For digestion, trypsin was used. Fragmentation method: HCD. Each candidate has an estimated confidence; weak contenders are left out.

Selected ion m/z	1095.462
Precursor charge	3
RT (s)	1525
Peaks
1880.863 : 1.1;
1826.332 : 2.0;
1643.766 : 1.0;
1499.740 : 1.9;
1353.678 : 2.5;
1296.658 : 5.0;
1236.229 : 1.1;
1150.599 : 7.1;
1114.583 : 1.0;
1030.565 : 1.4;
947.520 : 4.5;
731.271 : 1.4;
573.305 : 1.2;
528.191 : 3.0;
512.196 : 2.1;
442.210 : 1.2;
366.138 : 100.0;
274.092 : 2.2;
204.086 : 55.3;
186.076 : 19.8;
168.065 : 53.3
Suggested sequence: not identified